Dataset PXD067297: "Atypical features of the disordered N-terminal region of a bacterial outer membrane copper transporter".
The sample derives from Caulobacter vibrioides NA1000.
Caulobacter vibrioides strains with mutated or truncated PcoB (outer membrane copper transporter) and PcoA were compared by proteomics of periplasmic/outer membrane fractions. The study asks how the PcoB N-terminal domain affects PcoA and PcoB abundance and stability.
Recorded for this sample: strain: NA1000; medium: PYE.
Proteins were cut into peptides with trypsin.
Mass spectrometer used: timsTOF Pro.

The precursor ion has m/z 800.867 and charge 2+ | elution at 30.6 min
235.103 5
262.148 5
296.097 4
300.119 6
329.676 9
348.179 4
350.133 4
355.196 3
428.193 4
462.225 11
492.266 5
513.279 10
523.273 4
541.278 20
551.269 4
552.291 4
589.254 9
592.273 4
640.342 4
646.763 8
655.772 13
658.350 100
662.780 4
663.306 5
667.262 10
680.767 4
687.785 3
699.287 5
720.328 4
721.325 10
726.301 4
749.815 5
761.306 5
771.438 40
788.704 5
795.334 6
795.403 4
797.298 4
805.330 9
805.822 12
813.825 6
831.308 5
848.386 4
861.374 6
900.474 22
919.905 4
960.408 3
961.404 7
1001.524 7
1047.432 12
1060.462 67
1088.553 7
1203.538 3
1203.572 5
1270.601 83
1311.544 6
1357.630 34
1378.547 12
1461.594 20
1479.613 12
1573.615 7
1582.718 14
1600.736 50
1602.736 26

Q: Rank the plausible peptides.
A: GWSPLPQDGAASGDSR - secure

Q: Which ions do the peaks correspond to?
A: {"262.148": "y2", "428.193": "b4", "513.279": "a5", "523.273": "b5-18", "541.278": "b5", "592.273": "y6", "663.306": "y7", "720.328": "y8", "1060.462": "y11", "1270.601": "y13", "1357.630": "y14", "1600.736": "precursor"}

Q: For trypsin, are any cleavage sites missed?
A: No, none.

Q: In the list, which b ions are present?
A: b4 and b5.

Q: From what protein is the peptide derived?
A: PhoH-like protein (CCNA_02727, A0A0H3C9V0), residues 38 to 53.